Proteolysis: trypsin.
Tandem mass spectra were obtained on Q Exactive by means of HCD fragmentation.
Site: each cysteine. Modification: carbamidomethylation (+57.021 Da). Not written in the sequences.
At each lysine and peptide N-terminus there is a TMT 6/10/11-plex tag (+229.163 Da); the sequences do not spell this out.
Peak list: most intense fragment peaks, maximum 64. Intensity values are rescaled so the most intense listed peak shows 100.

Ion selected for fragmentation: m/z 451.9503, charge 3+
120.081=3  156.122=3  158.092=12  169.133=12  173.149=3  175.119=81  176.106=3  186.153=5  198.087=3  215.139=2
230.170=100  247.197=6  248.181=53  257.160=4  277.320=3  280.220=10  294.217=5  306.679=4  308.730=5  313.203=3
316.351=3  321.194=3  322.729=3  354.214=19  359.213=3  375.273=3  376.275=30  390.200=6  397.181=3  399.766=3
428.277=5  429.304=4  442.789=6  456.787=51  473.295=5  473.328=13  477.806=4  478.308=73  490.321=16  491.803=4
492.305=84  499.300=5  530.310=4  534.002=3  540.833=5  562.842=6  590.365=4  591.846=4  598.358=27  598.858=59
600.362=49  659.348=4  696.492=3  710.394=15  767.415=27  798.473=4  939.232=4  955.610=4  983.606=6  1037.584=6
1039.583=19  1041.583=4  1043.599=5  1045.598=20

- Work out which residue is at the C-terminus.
  Arginine [R].

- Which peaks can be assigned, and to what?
  158.092	y1-NH3
175.119	y1
230.170	cleaved tag
257.160	y2-NH3
294.217	b1^2+
322.729	b2^2+
354.214	y3-NH3
399.766	b4^2+
428.277	b5^2+
456.787	b6^2+
492.305	b7^2+
499.300	y5
540.833	b8^2+
590.365	b9^2+
710.394	y8
767.415	y9
955.610	a7
983.606	b7

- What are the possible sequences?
    KGPGGGAPVR [99%]

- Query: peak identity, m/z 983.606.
  m/z: 983.606 | Ion: b7 | Description: the first 7 residues (KGPGGGA), charge 1+

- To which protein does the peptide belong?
  WD and tetratricopeptide repeats protein 1 (WDTC1, Q8N5D0), residues 493 to 502.

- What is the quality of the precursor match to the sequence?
  Compared with the calculated m/z (451.9504), the error amounts to -0.3 ppm.